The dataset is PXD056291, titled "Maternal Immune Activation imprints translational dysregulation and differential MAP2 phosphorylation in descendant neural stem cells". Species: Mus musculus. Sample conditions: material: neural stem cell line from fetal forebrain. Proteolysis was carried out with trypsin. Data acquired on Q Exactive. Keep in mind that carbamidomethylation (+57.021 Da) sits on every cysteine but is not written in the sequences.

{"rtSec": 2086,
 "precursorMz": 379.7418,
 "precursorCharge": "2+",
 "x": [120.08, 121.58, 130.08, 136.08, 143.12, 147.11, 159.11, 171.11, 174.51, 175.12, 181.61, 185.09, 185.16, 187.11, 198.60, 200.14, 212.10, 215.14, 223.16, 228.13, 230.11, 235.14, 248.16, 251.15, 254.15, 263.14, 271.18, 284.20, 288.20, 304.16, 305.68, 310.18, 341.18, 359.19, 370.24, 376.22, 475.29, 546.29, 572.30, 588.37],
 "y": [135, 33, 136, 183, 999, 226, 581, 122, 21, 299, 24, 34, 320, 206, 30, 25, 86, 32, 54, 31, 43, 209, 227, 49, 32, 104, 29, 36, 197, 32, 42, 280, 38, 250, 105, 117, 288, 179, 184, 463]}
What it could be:
  GILVQTK (confident)
Chemical formula: C34H63N9O10; Calculated mass: 757.4698 Da; Precursor error: -1.0 ppm; Share of listed intensity explained: 47%; Measured neutral mass: 757.469 Da; Order taken from the database: G1-I2
Peak assignments: 147.11 y1, 248.16 y2, 376.22 y3, 475.29 y4, 588.37 y5, 171.11 b2, 284.20 b3, 130.08 y1-NH3, 359.19 y3-NH3, 143.12 a2, 200.14 int VQ-CO, 212.10 int QT-H2O, 228.13 int VQ, 230.11 int QT